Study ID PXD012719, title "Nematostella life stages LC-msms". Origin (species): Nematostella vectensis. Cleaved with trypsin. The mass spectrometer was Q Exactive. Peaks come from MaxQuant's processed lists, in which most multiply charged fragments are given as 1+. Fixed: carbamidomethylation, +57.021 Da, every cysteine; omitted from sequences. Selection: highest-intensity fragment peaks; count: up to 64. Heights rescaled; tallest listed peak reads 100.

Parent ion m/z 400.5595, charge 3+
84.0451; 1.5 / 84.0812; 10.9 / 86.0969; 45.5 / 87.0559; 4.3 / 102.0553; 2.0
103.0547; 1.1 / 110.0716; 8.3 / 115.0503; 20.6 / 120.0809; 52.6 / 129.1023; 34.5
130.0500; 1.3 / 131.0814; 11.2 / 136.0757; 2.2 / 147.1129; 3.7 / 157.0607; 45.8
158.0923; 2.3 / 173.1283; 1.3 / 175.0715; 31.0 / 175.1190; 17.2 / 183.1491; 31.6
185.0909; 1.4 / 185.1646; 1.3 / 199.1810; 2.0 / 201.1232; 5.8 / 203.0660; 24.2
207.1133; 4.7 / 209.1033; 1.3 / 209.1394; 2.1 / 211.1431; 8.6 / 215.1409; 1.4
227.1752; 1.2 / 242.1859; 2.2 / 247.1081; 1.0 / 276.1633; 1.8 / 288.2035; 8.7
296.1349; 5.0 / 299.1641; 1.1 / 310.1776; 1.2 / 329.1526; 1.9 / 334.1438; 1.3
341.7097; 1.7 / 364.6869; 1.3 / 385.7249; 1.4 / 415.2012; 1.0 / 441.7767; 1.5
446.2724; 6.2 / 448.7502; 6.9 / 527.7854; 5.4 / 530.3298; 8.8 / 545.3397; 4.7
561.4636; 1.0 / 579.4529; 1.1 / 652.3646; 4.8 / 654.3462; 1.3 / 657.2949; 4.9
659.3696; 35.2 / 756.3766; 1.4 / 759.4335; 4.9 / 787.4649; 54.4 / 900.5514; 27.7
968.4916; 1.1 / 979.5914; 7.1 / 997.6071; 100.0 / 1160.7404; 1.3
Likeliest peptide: SDPLKEEIIR (confidence 0.99)
Mods: none; Molecular formula: C52H90N14O18; Intensity explained: 61%; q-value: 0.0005; Species: Nematostella vectensis; Precursor neutral mass: 1198.657 Da
Fragment assignments:
Imm-E-H2O 84.05
Imm-K-NH3 84.08
Imm-L/I 86.10
Imm-E 102.06
y1-NH3 158.09
a2 175.07
y1 175.12
internal-PL-CO 183.15
internal-II-CO 199.18
b2 203.07
internal-PL 211.14
internal-II 227.18
internal-LK 242.19
y2 288.20
y6-NH3²⁺ 385.72
y7-H2O²⁺ 441.78
y4 530.33
y5 659.37
y6 787.46
y7 900.55
y8-H2O 979.59
y8 997.61